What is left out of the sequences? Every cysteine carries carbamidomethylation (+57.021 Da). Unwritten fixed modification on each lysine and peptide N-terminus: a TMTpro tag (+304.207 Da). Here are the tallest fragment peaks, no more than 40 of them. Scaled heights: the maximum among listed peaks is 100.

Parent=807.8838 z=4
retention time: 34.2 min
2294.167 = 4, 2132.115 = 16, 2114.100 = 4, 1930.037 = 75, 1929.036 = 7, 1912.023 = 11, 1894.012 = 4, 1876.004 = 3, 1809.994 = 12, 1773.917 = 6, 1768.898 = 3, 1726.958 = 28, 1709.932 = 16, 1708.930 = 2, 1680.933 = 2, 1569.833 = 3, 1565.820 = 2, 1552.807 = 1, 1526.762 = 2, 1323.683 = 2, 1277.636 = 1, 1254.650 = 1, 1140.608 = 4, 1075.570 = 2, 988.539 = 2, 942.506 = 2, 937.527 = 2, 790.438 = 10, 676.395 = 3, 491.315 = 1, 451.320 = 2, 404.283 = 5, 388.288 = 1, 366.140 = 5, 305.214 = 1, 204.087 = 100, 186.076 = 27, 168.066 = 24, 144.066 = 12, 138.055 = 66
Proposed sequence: VSGQNPTSSN[Glycan:HexNAc5Hex3]K
Reliability: probable
Modifications: an N-glycan of composition HexNAc5Hex3 on N10 | Chemical formula: C118[13C]14H220N22[15N]4O65 | Bond coverage: 7 of 10 | Source protein: Thy-1 membrane glycoprotein (Thy1, P01830) | Location: 108-118 | Taxon: Rattus norvegicus | Observed mass: 3227.506 Da | Order not shown by the fragments: G3-Q4, P6-T7, S9-N10
Annotation: {"oxonium HexNAc fragment": 138.06, "oxonium HexNAc fragment": 144.07, "oxonium HexNAc-2H2O": 168.07, "oxonium HexNAc-H2O": 186.08, "oxonium HexNAc": 204.09, "whole tag": 305.21, "oxonium HexHexNAc": 366.14, "b1": 404.28, "y1": 451.32, "b2": 491.32, "b4": 676.40, "b5": 790.44, "y6": 937.53, "b7": 988.54, "b8": 1075.57, "y10": 1323.68, "Y0": 1726.96, "Y1": 1930.04}

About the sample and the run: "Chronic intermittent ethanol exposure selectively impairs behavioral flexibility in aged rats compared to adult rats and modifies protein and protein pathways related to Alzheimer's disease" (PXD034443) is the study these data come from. The biological source of the sample is Rattus norvegicus. Peptides were generated by digestion with trypsin. What were the spectra measured on? Q Exactive HF.